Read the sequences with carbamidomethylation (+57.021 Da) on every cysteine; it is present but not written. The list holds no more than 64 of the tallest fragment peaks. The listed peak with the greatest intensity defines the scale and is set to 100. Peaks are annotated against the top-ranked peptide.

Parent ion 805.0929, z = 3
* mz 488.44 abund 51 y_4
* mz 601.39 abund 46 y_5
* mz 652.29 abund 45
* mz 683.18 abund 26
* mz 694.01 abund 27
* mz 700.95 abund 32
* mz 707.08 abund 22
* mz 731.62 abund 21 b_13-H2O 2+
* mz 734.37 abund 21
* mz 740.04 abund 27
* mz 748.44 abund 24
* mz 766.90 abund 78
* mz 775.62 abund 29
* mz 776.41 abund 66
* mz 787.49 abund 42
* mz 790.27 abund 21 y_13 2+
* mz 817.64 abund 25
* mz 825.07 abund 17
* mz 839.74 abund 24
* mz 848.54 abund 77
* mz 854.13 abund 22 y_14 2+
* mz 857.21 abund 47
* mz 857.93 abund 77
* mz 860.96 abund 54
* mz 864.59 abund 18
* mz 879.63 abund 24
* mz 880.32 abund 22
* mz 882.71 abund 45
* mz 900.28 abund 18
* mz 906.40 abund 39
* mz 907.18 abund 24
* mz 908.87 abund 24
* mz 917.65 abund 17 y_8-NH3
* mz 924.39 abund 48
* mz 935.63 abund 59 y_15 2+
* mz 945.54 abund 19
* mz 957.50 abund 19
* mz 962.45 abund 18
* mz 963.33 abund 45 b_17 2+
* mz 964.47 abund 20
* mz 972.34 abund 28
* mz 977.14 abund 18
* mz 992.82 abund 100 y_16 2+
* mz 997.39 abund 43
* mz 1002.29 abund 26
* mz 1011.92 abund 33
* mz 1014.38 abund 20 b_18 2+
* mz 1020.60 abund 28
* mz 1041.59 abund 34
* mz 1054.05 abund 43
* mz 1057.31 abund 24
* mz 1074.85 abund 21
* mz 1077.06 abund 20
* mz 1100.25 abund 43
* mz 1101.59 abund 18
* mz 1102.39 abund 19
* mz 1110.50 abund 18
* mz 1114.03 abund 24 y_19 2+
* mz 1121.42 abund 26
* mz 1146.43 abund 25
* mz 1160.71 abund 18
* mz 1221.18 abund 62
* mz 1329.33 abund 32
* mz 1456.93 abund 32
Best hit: ADGSVNYQM(ox)IDRLAYVLTVLR
Conf.: 99%
Chemical formula: C106H173N29O33S
Calculated monoisotopic mass: 2412.2471 Da
Precursor error: +4.0 ppm
Explained intensity: 20%
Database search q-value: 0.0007
Source protein: Glutamate 5-kinase (proB, A0A2T5IFU8)
Residues whose order the peaks leave open: A1-D2, G3-V5, M9-V16, V19-R21

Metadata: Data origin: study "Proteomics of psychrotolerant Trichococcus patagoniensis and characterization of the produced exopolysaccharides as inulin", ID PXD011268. Source species: Trichococcus patagoniensis. The sample: strain: DSM 18806T; material: cells; treatment: growth at 30 °C; extract: French press lysate, in-gel tryptic digest; fraction: gel slice c. Digestion was done with trypsin. Instrument and fragmentation method: LTQ Orbitrap, CID. Fragment masses are of low resolution, good to about 0.5 m/z.